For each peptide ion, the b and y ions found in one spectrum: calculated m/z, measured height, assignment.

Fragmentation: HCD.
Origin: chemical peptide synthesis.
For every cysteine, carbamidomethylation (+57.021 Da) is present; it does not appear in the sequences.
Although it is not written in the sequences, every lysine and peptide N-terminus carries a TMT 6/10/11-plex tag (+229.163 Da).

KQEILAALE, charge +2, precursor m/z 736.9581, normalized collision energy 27
606.89|100 = b7(2+); 663.43|53 = b8(2+); 571.37|48 = b6(2+); 535.85|24 = b5(2+);
479.31|10 = b4(2+); 261.14|7 = y2; 148.06|2 = y1; 957.61|2 = b4;
1070.70|2 = b5; 1141.73|2 = b6; 1212.77|2 = b7; 332.18|1 = y3;
403.22|1 = y4; 587.43|1 = b1

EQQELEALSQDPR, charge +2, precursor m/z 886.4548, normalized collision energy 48
272.17|100 = y2; 175.12|69 = y1; 359.21|19 = b1; 744.37|16 = b4;
487.27|13 = b2; 615.33|11 = b3; 857.46|5 = b5; 986.50|4 = b6;
1057.54|1 = b7

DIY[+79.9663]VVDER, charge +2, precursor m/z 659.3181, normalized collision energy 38
304.16|100 = y2; 175.12|24 = y1; 1014.47|23 = b6; 345.20|18 = b1;
701.31|13 = b3; 800.38|12 = b4; 458.28|11 = b2; 899.45|6 = b5;
973.44|5 = y7; 419.19|4 = y3; 1143.52|3 = b7; 860.35|2 = y6;
518.26|1 = y4; 617.33|1 = y5

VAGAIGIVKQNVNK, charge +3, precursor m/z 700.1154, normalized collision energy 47
329.24|100 = b1; 528.33|98 = b4; 698.44|87 = b6; 457.30|64 = b3;
376.28|52 = y1; 490.32|48 = y2; 400.28|42 = b2; 641.42|33 = b5;
811.52|28 = b7; 589.39|22 = y3; 703.43|20 = y4; 910.59|16 = b8;
831.49|14 = y5; 755.48|10 = b11(2+); 594.88|4 = y6(2+); 634.43|4 = b9(2+);
644.41|4 = y7(2+)